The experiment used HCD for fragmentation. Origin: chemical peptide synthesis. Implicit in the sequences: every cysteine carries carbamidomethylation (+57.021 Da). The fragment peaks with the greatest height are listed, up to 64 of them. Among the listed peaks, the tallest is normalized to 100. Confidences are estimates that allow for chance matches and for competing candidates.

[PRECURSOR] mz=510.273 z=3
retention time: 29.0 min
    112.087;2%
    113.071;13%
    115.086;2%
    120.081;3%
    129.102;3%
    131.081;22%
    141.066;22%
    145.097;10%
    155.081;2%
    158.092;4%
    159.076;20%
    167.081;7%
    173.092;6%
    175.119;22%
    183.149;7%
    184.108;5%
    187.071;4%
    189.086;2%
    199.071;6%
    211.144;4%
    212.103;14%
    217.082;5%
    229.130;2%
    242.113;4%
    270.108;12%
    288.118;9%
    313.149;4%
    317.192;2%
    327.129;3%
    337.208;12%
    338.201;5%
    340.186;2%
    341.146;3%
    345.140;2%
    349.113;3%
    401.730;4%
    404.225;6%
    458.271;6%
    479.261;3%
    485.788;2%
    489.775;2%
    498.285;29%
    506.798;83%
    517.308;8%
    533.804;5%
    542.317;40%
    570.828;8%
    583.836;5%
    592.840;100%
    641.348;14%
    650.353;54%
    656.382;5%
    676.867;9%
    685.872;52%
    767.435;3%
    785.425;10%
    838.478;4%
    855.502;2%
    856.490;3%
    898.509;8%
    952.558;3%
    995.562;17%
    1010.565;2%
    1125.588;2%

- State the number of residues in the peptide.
  The peptide is 15 residues long.

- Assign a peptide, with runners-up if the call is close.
  1) GTADTAPLERISAAR	99%

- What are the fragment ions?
  112.087 = imm(R-NH3), 131.081 = a2, 141.066 = b2-H2O, 145.097 = TA-CO internal, 155.081 = TA-H2O internal, 158.092 = y1-NH3, 159.076 = b2, 173.092 = TA internal, 175.119 = y1, 183.149 = PL-CO internal, 187.071 = AD internal, 189.086 = DT-CO internal, 199.071 = DT-H2O internal, 211.144 = PL internal, 212.103 = b3-H2O, 217.082 = DT internal, 229.130 = y2-NH3, 270.108 = TAD-H2O internal, 288.118 = TAD internal, 317.192 = y3, 327.129 = b4-H2O, 337.208 = y6++, 340.186 = PLE internal, 345.140 = b4, 401.730 = y7++, 404.225 = y4, 458.271 = y8++, 498.285 = y9-NH3++, 506.798 = y9++, 517.308 = y5, 533.804 = y10-NH3++, 542.317 = y10++, 583.836 = y11-H2O++, 592.840 = y11++, 641.348 = y12-H2O++, 650.353 = y12++, 656.382 = y6-NH3, 676.867 = y13-H2O++, 685.872 = y13++, 785.425 = y7-NH3, 898.509 = y8-NH3, 995.562 = y9-NH3, 1125.588 = b11